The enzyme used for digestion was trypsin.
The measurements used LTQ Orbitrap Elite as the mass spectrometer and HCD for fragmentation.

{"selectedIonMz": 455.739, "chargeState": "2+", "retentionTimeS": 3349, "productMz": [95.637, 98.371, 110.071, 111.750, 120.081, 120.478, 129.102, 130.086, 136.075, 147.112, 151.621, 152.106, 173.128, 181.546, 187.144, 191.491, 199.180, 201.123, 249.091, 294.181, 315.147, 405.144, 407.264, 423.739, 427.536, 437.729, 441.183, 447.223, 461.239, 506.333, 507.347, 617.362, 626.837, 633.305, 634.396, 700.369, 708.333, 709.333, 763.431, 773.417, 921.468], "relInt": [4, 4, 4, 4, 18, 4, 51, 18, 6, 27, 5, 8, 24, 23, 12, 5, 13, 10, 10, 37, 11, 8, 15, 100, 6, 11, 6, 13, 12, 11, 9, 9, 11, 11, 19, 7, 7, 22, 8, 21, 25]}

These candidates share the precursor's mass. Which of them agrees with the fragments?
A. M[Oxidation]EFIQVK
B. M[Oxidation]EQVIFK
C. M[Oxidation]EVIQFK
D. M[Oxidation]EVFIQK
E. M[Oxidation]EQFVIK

The answer is B. Totals of matched b and y ions: 3 for A, 7 for B, 4 for C, 3 for D and 5 for E.

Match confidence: high, 99%
Assigned peaks: y1 = 147.11, y2 = 294.18, y3 = 407.26, y4 = 506.33, y5 = 634.40, y6 = 763.43, b3 = 405.14, y1-H2O = 129.10, y1-NH3 = 130.09, y5-NH3 = 617.36, b6-CH4SO = 700.37, a2 = 249.09, p-CH4SO 2+ = 423.74, p-NH3 2+ = 447.22, Imm-F = 120.08